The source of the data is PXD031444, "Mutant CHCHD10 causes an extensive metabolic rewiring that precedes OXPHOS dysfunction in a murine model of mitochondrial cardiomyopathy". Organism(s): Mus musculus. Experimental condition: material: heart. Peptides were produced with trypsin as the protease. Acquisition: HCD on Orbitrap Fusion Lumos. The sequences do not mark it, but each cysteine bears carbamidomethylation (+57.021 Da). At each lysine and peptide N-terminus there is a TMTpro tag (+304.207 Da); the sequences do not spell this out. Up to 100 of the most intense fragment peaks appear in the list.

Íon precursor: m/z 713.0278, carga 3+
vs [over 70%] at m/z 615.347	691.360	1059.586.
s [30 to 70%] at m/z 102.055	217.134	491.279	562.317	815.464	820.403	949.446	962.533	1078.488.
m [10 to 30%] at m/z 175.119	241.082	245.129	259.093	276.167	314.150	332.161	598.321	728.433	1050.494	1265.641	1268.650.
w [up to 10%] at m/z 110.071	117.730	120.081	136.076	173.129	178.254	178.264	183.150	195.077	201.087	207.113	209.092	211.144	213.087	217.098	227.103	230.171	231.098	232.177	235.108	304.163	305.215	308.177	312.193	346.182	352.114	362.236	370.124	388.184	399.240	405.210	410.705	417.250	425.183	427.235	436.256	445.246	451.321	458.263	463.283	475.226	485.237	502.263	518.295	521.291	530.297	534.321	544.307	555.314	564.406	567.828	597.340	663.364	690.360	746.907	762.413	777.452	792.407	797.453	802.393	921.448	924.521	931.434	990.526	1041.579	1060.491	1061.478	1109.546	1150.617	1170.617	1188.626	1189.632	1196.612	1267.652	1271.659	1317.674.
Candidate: GEAEEEEPFSLPLTER
Match confidence: very strong, 99%
Next best: nothing close
Modified residues: only the fixed ones
From protein: Titin (Ttn, A2ASS6)
Protein positions: 16527-16542
Protein's organism: Mus musculus
Precursor neutral mass: 2136.062 Da
Residues the ladder does not order: none
Peaks accounted for:
| m/z | ion |
|---|---|
| 175.119 | y1 +R |
| 304.163 | y2 +E |
| 405.210 | y3 +T |
| 518.295 | y4 +L |
| 615.347 | y5 +P |
| 308.177 | y5^2 |
| 728.433 | y6 +L |
| 815.464 | y7 +S |
| 962.533 | y8 +F |
| 1059.586 | y9 +P |
| 530.297 | y9^2 |
| 1188.626 | y10 +E |
| 1317.674 | y11 +E |
| 362.236 | b1 +G |
| 491.279 | b2 +E |
| 562.317 | b3 +A |
| 691.360 | b4 +E |
| 820.403 | b5 +E |
| 949.446 | b6 +E |
| 1078.488 | b7 +E |
| 388.184 | y3-NH3 |
| 597.340 | y5-H2O |
| 598.321 | y5-NH3 |
| 797.453 | y7-H2O |
| 1041.579 | y9-H2O |
| 521.291 | y9-H2O^2 |
| 1170.617 | y10-H2O |
| 544.307 | b3-H2O |
| 802.393 | b5-H2O |
| 931.434 | b6-H2O |
| 463.283 | a2 |
| 534.321 | a3 |
| 663.364 | a4 |
| 792.407 | a5 |
| 921.448 | a6 |
| 1050.494 | a7 |
| 183.150 | internal LP-CO |
| 201.087 | internal EA |
| 207.113 | internal FS-CO |
| 209.092 | internal EP-H2O |
| 211.144 | internal LP |
| 213.087 | internal TE-H2O |
| 217.098 | internal FS-H2O |
| 217.134 | internal PF-CO |
| 227.103 | internal EP |
| 231.098 | internal TE |
| 235.108 | internal FS |
| 241.082 | internal EE-H2O |
| 245.129 | internal PF |
| 259.093 | internal EE |
| 312.193 | internal PLT |
| 314.150 | internal PFS-H2O |
| 332.161 | internal PFS |
| 445.246 | internal PFSL |
| 102.055 | Imm-E |
| 120.081 | Imm-F |
| 305.215 | intact tag |
| 1189.632 | y10+i |
Probably co-isolated: MVELFPETR (2+), giving y2 276.167, y4 502.263, y6 762.413, b4 777.452, b5 924.521, y8 990.526, b7 1150.617